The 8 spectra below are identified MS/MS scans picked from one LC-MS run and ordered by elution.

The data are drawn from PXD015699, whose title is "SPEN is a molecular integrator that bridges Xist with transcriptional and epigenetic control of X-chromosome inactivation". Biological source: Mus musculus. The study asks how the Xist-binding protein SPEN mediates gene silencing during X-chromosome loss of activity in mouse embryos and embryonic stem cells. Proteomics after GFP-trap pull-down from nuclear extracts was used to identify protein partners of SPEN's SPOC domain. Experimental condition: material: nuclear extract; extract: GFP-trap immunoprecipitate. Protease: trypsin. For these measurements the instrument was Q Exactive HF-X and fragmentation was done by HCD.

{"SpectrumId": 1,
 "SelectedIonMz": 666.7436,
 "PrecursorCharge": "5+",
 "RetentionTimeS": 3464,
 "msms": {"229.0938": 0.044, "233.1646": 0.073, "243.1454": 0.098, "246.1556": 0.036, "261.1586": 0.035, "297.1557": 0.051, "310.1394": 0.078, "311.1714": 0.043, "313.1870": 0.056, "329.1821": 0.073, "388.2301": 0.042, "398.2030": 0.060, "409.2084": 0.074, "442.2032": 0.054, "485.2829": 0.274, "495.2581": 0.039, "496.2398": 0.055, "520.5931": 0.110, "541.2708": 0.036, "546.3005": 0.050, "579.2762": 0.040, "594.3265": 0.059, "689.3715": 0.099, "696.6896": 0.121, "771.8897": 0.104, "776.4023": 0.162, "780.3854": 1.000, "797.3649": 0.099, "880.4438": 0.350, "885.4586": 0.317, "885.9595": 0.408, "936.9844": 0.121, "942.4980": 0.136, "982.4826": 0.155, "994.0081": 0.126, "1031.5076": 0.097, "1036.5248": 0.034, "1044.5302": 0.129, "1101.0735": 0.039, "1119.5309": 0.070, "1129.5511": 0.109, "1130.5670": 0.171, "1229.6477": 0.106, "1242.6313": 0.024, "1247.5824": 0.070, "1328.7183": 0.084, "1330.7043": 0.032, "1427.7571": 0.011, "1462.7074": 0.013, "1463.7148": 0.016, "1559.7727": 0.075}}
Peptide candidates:
* GKPPDVSTEAFLTNLSIPSKQEESVENKER [fairly high]
PTMs: none | Stretches of unproven order: G1-D5, S7-A10, S16-I17, S19-K20, E22-E26, N27-R30
Ion assignments:
233.1646 → internal FL-CO
243.1454 → internal NK
261.1586 → internal FL
310.1394 → internal PPD
311.1714 → internal LTN-H2O
313.1870 → internal PSK
329.1821 → internal LTN
409.2084 → internal PPDV
495.2581 → b5
496.2398 → internal PPDVS
520.5931 → y13+++
546.3005 → y4
594.3265 → b6
696.6896 → y18+++
780.3854 → y13++
880.4438 → y15++
885.9595 → b17++
936.9844 → y16++
982.4826 → b10
994.0081 → y17++
1044.5302 → y18++
1101.0735 → y19++
1119.5309 → y9
1129.5511 → b11
1242.6313 → b12
1247.5824 → y10
1462.7074 → y12
1463.7148 → y12 M+1
1559.7727 → y13

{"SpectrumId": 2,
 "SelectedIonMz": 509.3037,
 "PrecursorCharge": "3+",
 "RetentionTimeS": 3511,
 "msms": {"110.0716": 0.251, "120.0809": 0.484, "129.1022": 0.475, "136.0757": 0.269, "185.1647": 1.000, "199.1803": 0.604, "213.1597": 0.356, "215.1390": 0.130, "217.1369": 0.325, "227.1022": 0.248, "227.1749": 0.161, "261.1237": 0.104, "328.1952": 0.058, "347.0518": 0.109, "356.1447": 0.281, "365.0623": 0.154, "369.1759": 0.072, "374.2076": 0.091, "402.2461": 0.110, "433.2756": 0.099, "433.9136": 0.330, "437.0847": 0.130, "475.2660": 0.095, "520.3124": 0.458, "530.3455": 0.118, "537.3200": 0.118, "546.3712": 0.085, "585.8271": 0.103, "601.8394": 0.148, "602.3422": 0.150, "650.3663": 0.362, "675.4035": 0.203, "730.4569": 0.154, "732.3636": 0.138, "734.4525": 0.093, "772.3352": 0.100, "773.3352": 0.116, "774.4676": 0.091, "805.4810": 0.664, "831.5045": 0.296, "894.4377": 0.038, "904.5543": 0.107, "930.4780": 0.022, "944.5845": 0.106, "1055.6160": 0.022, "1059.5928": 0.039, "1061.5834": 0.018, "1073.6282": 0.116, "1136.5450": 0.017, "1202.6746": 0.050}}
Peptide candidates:
* ILPEEITSLKNLR [high]
PTMs: none | Stretches of unproven order: S8-L9, N11-R13
Ion assignments:
199.1803 → a2
227.1749 → b2
356.1447 → internal PEE
402.2461 → y3
433.9136 → y11+++
530.3455 → y4
537.3200 → y9++
601.8394 → y10++
602.3422 → y10++ M+1
650.3663 → y11++
730.4569 → y6
831.5045 → y7
944.5845 → y8
1055.6160 → y9-H2O
1073.6282 → y9
1202.6746 → y10

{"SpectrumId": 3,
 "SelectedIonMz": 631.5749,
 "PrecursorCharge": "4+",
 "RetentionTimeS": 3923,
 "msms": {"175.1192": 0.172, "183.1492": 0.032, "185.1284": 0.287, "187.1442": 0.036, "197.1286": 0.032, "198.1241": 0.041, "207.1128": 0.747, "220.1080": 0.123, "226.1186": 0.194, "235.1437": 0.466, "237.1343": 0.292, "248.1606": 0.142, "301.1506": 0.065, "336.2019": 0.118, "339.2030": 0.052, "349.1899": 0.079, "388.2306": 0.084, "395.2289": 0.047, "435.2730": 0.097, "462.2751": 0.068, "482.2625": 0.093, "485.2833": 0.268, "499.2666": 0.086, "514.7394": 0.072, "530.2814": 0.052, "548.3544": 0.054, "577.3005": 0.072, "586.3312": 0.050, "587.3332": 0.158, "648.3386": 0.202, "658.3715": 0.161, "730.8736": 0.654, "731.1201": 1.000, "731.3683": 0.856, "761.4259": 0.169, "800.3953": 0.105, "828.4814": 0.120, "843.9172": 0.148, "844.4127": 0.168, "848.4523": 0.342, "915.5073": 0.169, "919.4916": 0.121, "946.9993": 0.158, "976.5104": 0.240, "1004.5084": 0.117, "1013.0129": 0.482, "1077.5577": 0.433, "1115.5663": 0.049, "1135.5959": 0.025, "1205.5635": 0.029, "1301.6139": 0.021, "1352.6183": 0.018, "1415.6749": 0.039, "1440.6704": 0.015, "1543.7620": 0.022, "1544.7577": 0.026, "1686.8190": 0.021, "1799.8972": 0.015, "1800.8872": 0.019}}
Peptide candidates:
* YVVHPQISALNADRWYQSFTK [high]
PTMs: none | Stretches of unproven order: Y1-H4, P5-Q6, A9-L10, A12-D13, R14-Q17, T20-K21
Ion assignments:
235.1437 → a2
248.1606 → y2
395.2289 → y3
482.2625 → y4
499.2666 → b4
800.3953 → y13++
843.9172 → y14++
844.4127 → y14++ M+1
1004.5084 → y17-NH3++
1013.0129 → y17++
1115.5663 → y8
1301.6139 → y10
1415.6749 → y11
1686.8190 → y14
1799.8972 → y15
1800.8872 → y15 M+1
Another precursor seems to contribute: AITGASLADIMAK, 2+, precursor 631.34. Ions: b2 185.1284, y3 349.1899, y4 462.2751, y5 577.3005, y6 648.3386, y7 761.4259, y8 848.4523, y9 919.4916, y10 976.5104, y11 1077.5577

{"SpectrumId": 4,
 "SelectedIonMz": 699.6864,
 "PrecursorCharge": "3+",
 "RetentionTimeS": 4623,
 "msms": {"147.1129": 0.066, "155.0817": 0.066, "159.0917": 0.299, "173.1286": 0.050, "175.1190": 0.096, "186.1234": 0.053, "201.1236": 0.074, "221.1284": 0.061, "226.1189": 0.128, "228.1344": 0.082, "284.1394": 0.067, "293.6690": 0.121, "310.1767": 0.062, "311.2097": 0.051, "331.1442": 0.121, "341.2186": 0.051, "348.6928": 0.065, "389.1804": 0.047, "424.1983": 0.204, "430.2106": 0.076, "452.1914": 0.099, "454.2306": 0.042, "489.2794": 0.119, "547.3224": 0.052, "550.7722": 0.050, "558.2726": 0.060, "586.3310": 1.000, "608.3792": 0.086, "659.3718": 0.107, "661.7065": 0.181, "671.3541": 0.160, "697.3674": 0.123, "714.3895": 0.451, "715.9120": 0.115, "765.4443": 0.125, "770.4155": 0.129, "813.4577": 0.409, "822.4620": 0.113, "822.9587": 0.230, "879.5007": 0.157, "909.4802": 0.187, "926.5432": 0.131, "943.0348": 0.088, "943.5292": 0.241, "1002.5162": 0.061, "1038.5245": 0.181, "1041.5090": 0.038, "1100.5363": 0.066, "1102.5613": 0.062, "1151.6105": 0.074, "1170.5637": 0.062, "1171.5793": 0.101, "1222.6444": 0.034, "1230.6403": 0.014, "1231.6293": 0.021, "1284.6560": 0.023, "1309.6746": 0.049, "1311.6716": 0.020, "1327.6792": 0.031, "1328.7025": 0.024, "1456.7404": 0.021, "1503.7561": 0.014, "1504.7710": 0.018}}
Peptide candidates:
* QGPWATFSAIEWDGKIYK [high]
PTMs: none | Stretches of unproven order: Q1-T6, W12-D13, G14-I16
Ion assignments:
147.1129 → y1
159.0917 → imm(W)
310.1767 → y2
452.1914 → b4-NH3
608.3792 → y5
909.4802 → y7
1038.5245 → y8
1041.5090 → b10-H2O
1151.6105 → y9
1170.5637 → b11-H2O
1222.6444 → y10
1309.6746 → y11
1456.7404 → y12
Another precursor seems to contribute: VGWSTMQASLDLGTDKFGFGFGGTGKK, 4+, precursor 698.85. Ions: b4 430.2106, y6 547.3224, y11 1102.5613, y15 1503.7561

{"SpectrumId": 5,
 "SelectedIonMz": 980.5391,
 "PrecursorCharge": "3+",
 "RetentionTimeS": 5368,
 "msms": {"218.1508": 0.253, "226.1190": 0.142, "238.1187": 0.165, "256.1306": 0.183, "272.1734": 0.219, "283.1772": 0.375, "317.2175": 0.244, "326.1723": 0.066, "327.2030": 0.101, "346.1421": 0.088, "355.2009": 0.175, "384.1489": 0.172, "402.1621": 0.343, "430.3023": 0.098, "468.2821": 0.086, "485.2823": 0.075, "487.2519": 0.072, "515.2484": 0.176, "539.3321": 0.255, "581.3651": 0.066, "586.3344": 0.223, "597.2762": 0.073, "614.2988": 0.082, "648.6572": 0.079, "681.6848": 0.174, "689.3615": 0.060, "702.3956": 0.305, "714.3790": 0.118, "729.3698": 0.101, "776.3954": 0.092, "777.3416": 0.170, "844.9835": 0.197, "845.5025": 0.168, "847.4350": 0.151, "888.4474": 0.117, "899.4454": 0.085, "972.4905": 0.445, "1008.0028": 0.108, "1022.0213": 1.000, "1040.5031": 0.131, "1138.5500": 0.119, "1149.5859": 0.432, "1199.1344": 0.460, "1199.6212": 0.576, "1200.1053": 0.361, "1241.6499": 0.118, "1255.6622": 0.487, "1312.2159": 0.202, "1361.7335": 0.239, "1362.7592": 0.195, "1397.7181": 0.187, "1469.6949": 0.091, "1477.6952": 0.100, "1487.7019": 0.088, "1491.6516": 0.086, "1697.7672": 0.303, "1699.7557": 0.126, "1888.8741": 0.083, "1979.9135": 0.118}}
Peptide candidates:
* RAFSEADMERPLQELGLVPSAVLIVAK [fairly high]
PTMs: none | Stretches of unproven order: R1-D7, M8-R10, P11-L17, P19-A21, A26-K27
Ion assignments:
218.1508 → y2
238.1187 → internal PSA-H2O
256.1306 → internal PSA
317.2175 → y3
355.2009 → internal VPSA
430.3023 → y4
468.2821 → internal PSAVL
581.3651 → internal PSAVLI
597.2762 → b10++
777.3416 → b7
972.4905 → b17++
1022.0213 → b18++
1149.5859 → b21++
1199.1344 → b22++
1255.6622 → b23++
1312.2159 → b24++
1361.7335 → b25++

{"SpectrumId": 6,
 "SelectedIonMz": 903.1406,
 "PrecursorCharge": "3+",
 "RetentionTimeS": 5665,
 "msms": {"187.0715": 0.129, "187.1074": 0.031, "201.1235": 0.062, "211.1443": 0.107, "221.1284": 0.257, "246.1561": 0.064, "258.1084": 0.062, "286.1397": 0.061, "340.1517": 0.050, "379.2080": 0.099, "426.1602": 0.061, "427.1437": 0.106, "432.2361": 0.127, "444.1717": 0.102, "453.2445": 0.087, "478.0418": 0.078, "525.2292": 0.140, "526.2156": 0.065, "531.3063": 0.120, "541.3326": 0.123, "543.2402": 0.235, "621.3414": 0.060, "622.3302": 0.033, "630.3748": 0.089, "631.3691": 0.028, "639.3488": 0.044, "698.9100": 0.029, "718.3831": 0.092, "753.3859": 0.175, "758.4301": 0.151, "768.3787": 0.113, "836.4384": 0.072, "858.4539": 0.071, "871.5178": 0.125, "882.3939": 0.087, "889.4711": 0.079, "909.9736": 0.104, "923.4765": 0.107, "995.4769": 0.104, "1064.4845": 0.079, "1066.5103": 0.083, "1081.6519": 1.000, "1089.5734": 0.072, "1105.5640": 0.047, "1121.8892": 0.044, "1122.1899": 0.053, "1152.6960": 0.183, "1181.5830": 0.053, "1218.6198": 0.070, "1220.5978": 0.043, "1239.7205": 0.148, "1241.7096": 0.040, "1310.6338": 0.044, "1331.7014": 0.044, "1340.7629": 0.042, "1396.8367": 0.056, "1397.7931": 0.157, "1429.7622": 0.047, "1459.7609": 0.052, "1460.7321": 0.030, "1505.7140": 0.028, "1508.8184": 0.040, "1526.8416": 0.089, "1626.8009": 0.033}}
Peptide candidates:
* QEGEVPGANLSVEGTSAPLLQVVWAR [high]
PTMs: none | Stretches of unproven order: Q1-E2, G3-E4, P6-N9, S11-V12, P18-L19, A25-R26
Ion assignments:
187.0715 → internal EG
187.1074 → internal SV
201.1235 → internal LS
211.1443 → internal PL
246.1561 → y2
258.1084 → b2
286.1397 → internal GEV
426.1602 → b4-H2O
427.1437 → b4-NH3
432.2361 → y3
444.1717 → b4
453.2445 → internal PGANL
525.2292 → b5-H2O
526.2156 → b5-NH3
531.3063 → y4
541.3326 → y9++
543.2402 → b5
630.3748 → y5
758.4301 → y6
871.5178 → y7
882.3939 → b9
995.4769 → b10
1081.6519 → y9
1152.6960 → y10
1181.5830 → b12
1239.7205 → y11
1310.6338 → b13
1340.7629 → y12
1397.7931 → y13
1508.8184 → y14-H2O
1526.8416 → y14
Another precursor seems to contribute: TFSYDEIHGQDSGAEDSIAKQIESLETELELR, 4+, precursor 903.43. Ions: y9 1089.5734, y10 1218.6198, y11 1331.7014, y12 1459.7609

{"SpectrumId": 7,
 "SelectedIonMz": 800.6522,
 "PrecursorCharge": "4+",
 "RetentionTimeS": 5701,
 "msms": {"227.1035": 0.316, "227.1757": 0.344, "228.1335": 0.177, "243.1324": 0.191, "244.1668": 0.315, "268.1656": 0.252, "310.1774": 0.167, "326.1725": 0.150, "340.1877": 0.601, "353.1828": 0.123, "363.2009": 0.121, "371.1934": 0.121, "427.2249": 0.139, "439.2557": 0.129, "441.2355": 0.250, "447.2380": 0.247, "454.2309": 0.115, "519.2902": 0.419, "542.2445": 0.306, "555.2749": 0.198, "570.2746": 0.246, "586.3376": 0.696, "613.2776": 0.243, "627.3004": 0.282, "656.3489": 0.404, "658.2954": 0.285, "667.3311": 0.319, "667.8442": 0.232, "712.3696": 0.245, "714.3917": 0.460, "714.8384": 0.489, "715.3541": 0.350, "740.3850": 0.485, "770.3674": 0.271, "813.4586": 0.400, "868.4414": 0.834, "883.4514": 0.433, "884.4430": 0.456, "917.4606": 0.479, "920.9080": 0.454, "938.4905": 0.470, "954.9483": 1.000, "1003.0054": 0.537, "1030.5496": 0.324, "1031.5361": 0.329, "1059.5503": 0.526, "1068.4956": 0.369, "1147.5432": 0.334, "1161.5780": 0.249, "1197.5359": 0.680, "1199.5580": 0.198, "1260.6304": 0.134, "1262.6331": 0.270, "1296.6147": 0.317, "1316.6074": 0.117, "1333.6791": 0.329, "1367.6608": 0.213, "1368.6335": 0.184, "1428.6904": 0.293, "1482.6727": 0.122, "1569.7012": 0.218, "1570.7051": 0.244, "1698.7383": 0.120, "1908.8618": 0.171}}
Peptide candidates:
* KDWGWKHDFDLPELVATMLNFHGVSTR [fairly high]
PTMs: none | Stretches of unproven order: K1-D10, P12-L14, N20-F21, G23-V24, S25-R27
Ion assignments:
227.1035 → b2-NH3
326.1725 → internal DLP
340.1877 → internal LPE
363.2009 → y3
439.2557 → internal PELV
519.2902 → y5
656.3489 → y6
658.2954 → b10++
667.3311 → y12++
714.8384 → b11++
884.4430 → b14++
917.4606 → y8
1030.5496 → y9
1161.5780 → y10
1262.6331 → y11
1333.6791 → y12
1428.6904 → b11
Another precursor seems to contribute: IIPTLEEGLQLPSPTATSQLPLESDAVECLNYQHYK, 5+, precursor 800.41. Ions: b2 227.1757, y2 310.1774, y3 447.2380, y8 1068.4956, y9 1197.5359, y10 1296.6147, y12 1482.6727, y13 1569.7012, y14 1698.7383

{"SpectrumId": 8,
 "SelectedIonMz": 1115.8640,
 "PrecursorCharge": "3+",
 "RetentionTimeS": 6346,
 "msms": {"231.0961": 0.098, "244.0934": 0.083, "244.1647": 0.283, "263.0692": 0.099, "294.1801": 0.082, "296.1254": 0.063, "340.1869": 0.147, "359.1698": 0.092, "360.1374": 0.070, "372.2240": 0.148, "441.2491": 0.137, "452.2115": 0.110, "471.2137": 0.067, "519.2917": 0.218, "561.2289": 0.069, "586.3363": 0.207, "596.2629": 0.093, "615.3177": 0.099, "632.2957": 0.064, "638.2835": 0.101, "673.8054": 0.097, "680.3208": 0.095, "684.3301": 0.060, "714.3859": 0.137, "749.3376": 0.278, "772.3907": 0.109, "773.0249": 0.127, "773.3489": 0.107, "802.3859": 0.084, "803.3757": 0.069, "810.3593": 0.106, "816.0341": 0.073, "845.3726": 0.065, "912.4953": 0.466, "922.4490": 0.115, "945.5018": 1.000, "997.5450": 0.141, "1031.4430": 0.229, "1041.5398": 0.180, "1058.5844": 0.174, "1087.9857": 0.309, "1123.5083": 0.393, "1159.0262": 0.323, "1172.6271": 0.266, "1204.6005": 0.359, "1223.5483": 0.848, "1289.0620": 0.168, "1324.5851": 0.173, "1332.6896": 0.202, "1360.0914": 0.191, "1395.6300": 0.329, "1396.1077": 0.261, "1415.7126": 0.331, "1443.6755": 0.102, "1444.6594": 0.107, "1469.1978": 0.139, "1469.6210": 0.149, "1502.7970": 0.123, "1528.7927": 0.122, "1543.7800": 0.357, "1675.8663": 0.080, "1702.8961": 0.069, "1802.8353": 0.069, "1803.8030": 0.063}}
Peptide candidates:
* GSDPPAADVEIEYVTEEPEIYEPNFIFFK [fairly high]
PTMs: none | Stretches of unproven order: G1-A7, D8-V9, E10-E17, P18-I20, P23-I26, F28-K29
Ion assignments:
294.1801 → y2
441.2491 → y3
596.2629 → b7
772.3907 → y12++
810.3593 → b9
912.4953 → y7
1041.5398 → y8
1204.6005 → y9
1543.7800 → y12